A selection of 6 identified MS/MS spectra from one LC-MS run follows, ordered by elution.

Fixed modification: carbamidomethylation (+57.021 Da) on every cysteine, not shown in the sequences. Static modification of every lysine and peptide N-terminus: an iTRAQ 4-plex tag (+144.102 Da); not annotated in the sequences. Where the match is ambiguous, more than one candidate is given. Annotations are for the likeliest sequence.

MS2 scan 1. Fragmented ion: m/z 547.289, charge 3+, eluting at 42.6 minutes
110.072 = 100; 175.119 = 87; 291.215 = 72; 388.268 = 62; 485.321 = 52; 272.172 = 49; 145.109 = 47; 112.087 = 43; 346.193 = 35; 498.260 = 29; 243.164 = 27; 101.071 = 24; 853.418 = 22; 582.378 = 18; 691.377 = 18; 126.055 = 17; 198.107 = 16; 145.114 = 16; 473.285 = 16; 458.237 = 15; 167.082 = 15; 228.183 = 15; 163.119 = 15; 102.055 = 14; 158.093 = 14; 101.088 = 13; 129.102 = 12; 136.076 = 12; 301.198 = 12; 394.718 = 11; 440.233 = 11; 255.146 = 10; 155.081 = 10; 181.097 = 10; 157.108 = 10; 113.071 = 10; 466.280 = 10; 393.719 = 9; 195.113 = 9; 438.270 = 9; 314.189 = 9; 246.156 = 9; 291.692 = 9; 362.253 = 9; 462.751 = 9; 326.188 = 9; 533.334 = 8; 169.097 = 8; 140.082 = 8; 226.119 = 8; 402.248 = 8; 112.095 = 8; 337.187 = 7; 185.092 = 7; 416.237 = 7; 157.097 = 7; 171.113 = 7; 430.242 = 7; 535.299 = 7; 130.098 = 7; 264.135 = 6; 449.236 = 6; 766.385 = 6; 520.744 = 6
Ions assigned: [(291.215, "y1 +K"), (388.268, "y2 +P"), (485.321, "y3 +P"), (243.164, "y3 2+"), (582.378, "y4 +P"), (291.692, "y4 2+"), (438.270, "b2 +HR"), (691.377, "b5-H3PO4"), (346.193, "b5-H3PO4 2+"), (394.718, "b6-H3PO4 2+"), (430.242, "b7-H3PO4 2+"), (520.744, "b8-H2O 2+"), (110.072, "imm. H"), (112.087, "imm. R-NH3"), (145.109, "intact tag")]
Candidates: {"HRPSS[Phospho]PATPPPK": "very likely, 90%", "HRPS[Phospho]SPATPPPK": "long shot, 10%"}
The peaks do not settle the modification site.
Stretches of unproven order: H1-R2, P3-T8

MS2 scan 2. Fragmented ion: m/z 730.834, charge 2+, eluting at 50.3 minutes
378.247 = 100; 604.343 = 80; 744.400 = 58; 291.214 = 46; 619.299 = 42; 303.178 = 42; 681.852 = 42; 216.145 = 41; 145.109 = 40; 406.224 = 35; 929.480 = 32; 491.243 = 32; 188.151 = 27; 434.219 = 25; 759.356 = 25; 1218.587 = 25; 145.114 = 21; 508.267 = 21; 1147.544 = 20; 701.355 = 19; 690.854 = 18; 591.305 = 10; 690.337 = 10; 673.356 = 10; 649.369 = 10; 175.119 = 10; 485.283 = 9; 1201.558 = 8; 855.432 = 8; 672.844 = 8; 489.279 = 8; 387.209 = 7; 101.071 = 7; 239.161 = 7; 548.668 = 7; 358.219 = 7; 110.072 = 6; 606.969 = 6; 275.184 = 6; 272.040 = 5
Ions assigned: [(291.214, "y1 +K"), (378.247, "y2 +S"), (604.343, "y4 +PE"), (216.145, "b1 +A"), (303.178, "b2 +S"), (434.219, "b3 +M"), (491.243, "b4 +G"), (619.299, "b5 +Q"), (690.337, "b6 +A"), (489.279, "y3-H2O"), (744.400, "y6-H3PO4"), (929.480, "y8-H3PO4"), (1147.544, "y10-H3PO4"), (759.356, "b7-H3PO4"), (188.151, "a1"), (275.184, "a2"), (406.224, "a3"), (591.305, "a5"), (681.852, "precursor-H3PO4 2+"), (101.071, "imm. Q"), (145.109, "intact tag")]
Candidates: {"ASMGQAS[Phospho]PESK": "very likely, 90%"}
Stretches of unproven order: P8-E9

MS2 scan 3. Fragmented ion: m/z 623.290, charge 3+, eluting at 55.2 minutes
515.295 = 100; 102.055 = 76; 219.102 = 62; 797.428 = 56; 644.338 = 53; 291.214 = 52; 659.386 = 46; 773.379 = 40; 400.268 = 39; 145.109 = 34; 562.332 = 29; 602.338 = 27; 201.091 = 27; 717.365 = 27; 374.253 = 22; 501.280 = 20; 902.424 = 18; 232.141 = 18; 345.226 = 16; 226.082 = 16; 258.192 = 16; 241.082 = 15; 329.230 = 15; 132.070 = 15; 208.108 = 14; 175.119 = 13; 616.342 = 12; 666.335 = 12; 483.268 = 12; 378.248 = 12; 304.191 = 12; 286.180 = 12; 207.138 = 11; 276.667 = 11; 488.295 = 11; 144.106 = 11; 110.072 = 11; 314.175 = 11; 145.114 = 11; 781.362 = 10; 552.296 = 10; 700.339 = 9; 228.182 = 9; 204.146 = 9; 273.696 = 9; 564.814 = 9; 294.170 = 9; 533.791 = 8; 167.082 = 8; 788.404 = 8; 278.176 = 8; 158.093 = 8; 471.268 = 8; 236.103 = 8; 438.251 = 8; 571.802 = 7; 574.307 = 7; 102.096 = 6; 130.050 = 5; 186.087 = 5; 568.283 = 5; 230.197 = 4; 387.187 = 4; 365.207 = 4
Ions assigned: [(291.214, "y1 +K"), (438.251, "y2 +M[Oxidation]"), (552.296, "y3 +N"), (666.335, "y4 +N"), (781.362, "y5 +D"), (258.192, "b1 +L"), (329.230, "b2 +A"), (400.268, "b3 +A"), (515.295, "b4 +D"), (644.338, "b5 +E"), (773.379, "b6 +E"), (902.424, "b7 +E"), (374.253, "y2-CH4SO"), (488.295, "y3-CH4SO"), (602.338, "y4-CH4SO"), (717.365, "y5-CH4SO"), (788.404, "y6-CH4SO"), (230.197, "a1"), (616.342, "a5"), (102.055, "imm. E"), (145.109, "intact tag")]
Candidates: {"LAADEEENADNNM[Oxidation]K": "near certain, 99%"}
Stretches of unproven order: N8-A9

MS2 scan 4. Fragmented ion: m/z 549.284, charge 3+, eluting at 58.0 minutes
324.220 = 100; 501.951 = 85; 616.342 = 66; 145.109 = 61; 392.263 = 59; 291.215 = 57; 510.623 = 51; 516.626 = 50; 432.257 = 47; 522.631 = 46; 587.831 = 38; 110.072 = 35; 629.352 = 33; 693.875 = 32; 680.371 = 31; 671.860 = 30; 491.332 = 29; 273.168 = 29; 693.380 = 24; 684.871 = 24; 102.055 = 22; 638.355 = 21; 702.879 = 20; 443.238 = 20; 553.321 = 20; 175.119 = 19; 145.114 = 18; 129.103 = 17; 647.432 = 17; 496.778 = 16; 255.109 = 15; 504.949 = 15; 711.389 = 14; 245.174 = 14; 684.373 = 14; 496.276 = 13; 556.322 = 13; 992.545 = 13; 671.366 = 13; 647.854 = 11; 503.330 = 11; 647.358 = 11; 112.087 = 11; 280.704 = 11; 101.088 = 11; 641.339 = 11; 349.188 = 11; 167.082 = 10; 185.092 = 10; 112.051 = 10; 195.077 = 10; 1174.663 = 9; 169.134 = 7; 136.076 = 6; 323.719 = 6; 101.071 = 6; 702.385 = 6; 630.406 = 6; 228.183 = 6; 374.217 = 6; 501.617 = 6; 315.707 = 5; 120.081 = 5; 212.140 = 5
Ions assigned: [(291.215, "y1 +K"), (392.263, "y2 +T"), (491.332, "y3 +V"), (647.432, "y4 +R"), (324.220, "y4 2+"), (432.257, "y6 2+ +TD"), (992.545, "y7 +E"), (496.778, "y7 2+"), (553.321, "y8 2+ +I"), (273.168, "b1 +Q"), (374.217, "b2 +T"), (630.406, "y4-NH3"), (315.707, "y4-NH3 2+"), (1174.663, "y9-H3PO4"), (587.831, "y9-H3PO4 2+"), (638.355, "y10-H3PO4 2+"), (443.238, "b3-H3PO4"), (556.322, "b4-H3PO4"), (245.174, "a1"), (516.626, "precursor-H3PO4 3+"), (101.071, "imm. Q"), (102.055, "imm. E"), (112.087, "imm. R-NH3"), (145.109, "intact tag")]
Candidates: {"QTS[Phospho]IETDRVTK": "near certain, 99%"}
Stretches of unproven order: T6-D7

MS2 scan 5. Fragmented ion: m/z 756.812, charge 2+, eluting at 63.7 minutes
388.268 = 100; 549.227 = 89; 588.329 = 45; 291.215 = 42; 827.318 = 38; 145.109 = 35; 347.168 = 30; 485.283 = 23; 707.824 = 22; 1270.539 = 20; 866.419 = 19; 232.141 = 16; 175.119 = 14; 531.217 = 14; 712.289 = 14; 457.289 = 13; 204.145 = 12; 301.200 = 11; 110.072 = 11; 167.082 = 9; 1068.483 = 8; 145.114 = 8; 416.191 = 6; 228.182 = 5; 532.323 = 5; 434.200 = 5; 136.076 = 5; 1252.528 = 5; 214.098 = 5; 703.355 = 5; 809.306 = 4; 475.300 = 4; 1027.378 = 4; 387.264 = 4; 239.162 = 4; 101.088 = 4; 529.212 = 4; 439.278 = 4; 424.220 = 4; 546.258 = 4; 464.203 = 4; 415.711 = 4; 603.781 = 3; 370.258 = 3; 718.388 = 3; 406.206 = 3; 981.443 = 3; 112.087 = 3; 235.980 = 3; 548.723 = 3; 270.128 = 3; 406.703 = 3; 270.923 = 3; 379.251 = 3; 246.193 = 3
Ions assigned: [(291.215, "y1 +K"), (388.268, "y2 +P"), (232.141, "b1 +S"), (347.168, "b2 +D"), (434.200, "b3 +S"), (549.227, "b4 +D"), (712.289, "b5 +Y"), (827.318, "b6 +D"), (370.258, "y2-H2O"), (457.289, "y3-H3PO4"), (588.329, "y4-H3PO4"), (703.355, "y5-H3PO4"), (866.419, "y6-H3PO4"), (981.443, "y7-H3PO4"), (1068.483, "y8-H3PO4"), (416.191, "b3-H2O"), (531.217, "b4-H2O"), (809.306, "b6-H2O"), (1027.378, "b8-H3PO4"), (204.145, "a1"), (406.206, "a3"), (707.824, "precursor-H3PO4 2+"), (136.076, "imm. Y"), (145.109, "intact tag")]
Candidates: {"SDSDYDMS[Phospho]PK": "near certain, 99%"}
Stretches of unproven order: M7-S8

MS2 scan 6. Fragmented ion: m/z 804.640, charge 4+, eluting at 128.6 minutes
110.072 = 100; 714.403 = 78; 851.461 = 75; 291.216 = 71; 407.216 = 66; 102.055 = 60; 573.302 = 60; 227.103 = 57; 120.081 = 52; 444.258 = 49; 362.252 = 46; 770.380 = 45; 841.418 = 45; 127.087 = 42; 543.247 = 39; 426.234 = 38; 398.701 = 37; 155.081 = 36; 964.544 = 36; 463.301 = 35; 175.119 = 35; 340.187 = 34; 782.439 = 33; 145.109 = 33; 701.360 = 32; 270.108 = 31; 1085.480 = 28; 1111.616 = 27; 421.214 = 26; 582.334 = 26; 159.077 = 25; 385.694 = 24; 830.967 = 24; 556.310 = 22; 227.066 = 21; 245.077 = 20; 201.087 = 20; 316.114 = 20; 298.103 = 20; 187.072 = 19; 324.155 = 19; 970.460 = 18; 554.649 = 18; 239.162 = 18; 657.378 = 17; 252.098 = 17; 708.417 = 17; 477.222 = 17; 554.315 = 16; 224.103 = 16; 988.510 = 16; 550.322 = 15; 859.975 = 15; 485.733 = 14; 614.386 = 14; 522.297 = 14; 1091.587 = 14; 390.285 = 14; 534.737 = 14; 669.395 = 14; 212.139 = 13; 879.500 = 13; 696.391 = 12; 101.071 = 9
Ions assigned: [(291.216, "y1 +K"), (362.252, "y2 +A"), (463.301, "y3 +T"), (657.378, "y5 +GH"), (714.403, "y6 +G"), (851.461, "y7 +H"), (426.234, "y7 2+"), (964.544, "y8 +I"), (1111.616, "y9 +F"), (556.310, "y9 2+"), (669.395, "y11 2+ +LL"), (782.439, "y13 2+ +PE"), (830.967, "y14 2+ +P"), (554.315, "y14 3+"), (444.258, "b3 +IGE"), (573.302, "b4 +E"), (701.360, "b5 +Q"), (696.391, "y6-H2O"), (770.380, "b6-H3PO4"), (841.418, "b7-H3PO4"), (970.460, "b8-H3PO4"), (1085.480, "b9-H3PO4"), (127.087, "GP-CO internal"), (155.081, "GP internal"), (159.077, "GE-CO internal"), (187.072, "GE internal"), (201.087, "AE internal"), (227.066, "ED-H2O internal"), (227.103, "PE internal"), (245.077, "ED internal"), (270.108, "DGP internal"), (298.103, "GEE-H2O internal"), (316.114, "GEE internal"), (324.155, "PPE internal"), (340.187, "PEL internal"), (550.322, "PPELL internal"), (101.071, "imm. Q"), (102.055, "imm. E"), (110.072, "imm. H"), (120.081, "imm. F"), (145.109, "intact tag"), (554.649, "y14 3+ iso1")]
Candidates: {"IGEEQS[Phospho]AEDAEDGPPELLFIHGGHTAK": "very likely, 90%"}
Stretches of unproven order: I1-E3, S6-G13, P15-E16, G23-H24

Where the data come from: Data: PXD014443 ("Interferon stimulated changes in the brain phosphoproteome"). Organism of origin: Mus musculus. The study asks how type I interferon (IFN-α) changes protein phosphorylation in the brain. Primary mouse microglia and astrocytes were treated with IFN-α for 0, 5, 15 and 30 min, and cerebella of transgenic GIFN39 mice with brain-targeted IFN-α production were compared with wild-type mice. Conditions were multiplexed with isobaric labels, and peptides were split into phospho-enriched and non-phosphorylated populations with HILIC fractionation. The sample: material: primary astrocytes; extract: singly phosphorylated peptides; fraction: 2. Digestion protease: trypsin. Mass spectrometer used: Q Exactive.